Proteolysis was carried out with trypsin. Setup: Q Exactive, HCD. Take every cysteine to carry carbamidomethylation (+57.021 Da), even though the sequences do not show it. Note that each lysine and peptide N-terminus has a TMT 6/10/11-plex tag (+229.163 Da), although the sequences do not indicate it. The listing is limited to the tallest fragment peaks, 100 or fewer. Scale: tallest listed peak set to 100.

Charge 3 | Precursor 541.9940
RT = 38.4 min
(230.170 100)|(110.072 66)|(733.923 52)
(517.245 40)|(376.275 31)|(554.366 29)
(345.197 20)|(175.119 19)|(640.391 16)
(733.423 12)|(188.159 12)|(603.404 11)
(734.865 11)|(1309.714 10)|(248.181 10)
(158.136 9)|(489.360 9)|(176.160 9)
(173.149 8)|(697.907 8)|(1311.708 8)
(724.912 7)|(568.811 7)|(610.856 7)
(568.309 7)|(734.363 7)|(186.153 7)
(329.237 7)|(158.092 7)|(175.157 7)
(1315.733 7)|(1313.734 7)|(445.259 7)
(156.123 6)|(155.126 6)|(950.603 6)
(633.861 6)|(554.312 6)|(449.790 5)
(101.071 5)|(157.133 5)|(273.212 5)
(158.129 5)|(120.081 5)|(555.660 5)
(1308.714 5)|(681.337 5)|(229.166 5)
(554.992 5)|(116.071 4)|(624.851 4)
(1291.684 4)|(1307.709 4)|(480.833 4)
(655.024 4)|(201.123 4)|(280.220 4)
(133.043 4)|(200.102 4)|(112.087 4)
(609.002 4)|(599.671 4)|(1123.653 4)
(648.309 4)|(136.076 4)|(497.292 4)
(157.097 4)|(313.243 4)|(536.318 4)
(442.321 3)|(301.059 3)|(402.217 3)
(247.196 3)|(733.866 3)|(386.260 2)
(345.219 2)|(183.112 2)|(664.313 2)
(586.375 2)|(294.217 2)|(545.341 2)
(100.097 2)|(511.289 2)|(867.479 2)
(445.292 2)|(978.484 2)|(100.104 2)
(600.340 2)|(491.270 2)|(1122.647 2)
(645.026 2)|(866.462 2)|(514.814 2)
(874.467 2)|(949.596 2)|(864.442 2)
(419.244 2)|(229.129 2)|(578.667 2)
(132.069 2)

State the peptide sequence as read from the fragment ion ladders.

Precursor m/z 541.9940, charge 3+, neutral mass 1622.960 Da.

y series, read from the C-terminus, starting from water plus a proton (19.018):
y1 376.275: +357.257 = K(+229.16)
y2 489.360: +113.085 = L/I
y3 603.404: +114.044 = N
Delta (MH+ - last y): 1020.56 = unidentified residues

b ladder, starting at 1.007 for a proton, read from the N-terminus:
b1 345.197: +344.190 = D with the terminal +229.16
b2 402.217: +57.020 = G
b3 517.245: +115.028 = D
b4 664.313: +147.068 = F

The complement of y 603.404 lies 357.26 from b 664.313: K(+229.16)

Peptide matched to the spectrum: DGDFKNLK, computed mass 1622.960 Da. The masses do not tell L from I, so that choice is not read from the ladders.

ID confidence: 0.99
Fragment annotation:
* 120.081 = immonium F
* 230.170 = tag ion
* 345.197 = b1
* 376.275 = y1
* 402.217 = b2
* 480.833 = y4^2
* 489.360 = y2
* 511.289 = b5^2
* 517.245 = b3
* 536.318 = p-NH3^3
* 554.366 = y5^2
* 568.309 = b6^2
* 568.811 = b6^2 isotope
* 586.375 = y3-NH3
* 603.404 = y3
* 624.851 = b7^2
* 640.391 = y7^2
* 664.313 = b4